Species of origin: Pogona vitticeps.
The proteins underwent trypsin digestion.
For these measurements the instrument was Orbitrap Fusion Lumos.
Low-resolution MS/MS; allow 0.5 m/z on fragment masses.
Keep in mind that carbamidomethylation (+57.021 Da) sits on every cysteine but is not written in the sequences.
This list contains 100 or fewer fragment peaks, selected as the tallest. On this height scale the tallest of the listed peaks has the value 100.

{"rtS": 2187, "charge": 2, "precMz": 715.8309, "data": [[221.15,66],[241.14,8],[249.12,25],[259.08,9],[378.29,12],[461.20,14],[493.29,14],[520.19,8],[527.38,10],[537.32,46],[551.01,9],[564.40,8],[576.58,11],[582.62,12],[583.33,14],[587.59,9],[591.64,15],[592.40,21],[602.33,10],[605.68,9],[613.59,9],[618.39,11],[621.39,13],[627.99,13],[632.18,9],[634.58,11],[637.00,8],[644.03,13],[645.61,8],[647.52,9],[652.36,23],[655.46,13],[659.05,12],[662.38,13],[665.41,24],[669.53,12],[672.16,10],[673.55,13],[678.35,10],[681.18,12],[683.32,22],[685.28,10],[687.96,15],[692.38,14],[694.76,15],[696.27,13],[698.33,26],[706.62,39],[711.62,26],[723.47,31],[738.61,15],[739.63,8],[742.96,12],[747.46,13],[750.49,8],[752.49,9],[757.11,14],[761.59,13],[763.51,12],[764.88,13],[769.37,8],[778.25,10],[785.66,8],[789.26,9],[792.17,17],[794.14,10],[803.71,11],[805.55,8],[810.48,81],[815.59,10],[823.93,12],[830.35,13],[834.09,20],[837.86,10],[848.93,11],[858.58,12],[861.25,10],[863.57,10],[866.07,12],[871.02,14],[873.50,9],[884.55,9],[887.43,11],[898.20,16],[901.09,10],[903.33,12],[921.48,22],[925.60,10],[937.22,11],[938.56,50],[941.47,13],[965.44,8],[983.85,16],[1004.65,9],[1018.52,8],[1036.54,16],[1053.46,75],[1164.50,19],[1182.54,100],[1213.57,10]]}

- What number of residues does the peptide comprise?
  12 residues.

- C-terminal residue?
  That is lysine (K).

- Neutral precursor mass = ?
  Neutral mass = 2 × (m/z − 1.00728) = 1429.647 Da.

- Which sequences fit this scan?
  TFEDQSADYRAK
Match confidence: very high

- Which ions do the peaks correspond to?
  537.32 (y4) | 652.36 (y5 +D) | 723.47 (y6 +A) | 810.48 (y7 +S) | 938.56 (y8 +Q) | 1053.46 (y9 +D) | 527.38 (y9++) | 1182.54 (y10 +E) | 249.12 (b2 +TF) | 378.29 (b3 +E) | 493.29 (b4 +D) | 621.39 (b5 +Q) | 1213.57 (b10) | 520.19 (y4-NH3) | 921.48 (y8-NH3) | 1164.50 (y10-H2O) | 221.15 (a2) | 706.62 (prec-H2O++)

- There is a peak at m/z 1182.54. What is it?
  m/z 1182.54 is labelled y10, which refers to the last 10 residues (EDQSADYRAK), charge 1+.

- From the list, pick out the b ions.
  b2, b3, b4, b5 and b10.

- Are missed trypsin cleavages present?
  No cut occurred after R10, so the count is 1.

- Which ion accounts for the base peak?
  The peak at m/z 1182.54 is y10: the last 10 residues (EDQSADYRAK), charge 1+.